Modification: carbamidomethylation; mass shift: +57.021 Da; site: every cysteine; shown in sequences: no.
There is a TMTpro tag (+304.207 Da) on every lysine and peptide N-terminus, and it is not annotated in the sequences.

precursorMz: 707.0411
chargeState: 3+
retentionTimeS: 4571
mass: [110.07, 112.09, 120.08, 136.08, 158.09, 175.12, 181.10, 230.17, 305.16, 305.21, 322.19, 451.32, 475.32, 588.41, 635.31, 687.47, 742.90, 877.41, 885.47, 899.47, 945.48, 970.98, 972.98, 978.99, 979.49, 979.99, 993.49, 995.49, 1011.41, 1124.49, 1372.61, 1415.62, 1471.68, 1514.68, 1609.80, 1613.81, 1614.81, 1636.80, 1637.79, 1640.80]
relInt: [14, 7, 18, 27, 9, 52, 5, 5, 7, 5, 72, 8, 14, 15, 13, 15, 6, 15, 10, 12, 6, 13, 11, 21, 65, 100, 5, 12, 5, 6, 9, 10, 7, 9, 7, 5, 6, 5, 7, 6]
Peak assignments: 175.12 y1+ +R | 322.19 y2+ +F | 635.31 y5+ +PSE | 877.41 y7+ +NQ | 475.32 b2+ +GL | 588.41 b3+ +I | 687.47 b4+ +V | 158.09 y1-NH3+ | 305.16 y2-NH3+ | 1011.41 y8-NH3+ | 1124.49 y9-NH3+ | 1415.62 y11-NH3+ | 1514.68 y12-NH3+ | 112.09 Imm-R-NH3 | 120.08 Imm-F | 136.08 Imm-Y | 305.21 intact tag
Candidate: GLIVYQLENQPSEFR plus a sodium ion in place of a proton (+21.982 Da), site not determined (90%)
Protein: mRNA export factor RAE1 (RAE1, P78406)
Species: Homo sapiens
Precursor neutral mass: 2118.101 Da

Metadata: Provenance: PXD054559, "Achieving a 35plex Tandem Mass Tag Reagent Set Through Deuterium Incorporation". The sample was sourced from Homo sapiens. The sample: material: cells. The protein sample was treated with trypsin for digestion. Ions fragmented via HCD.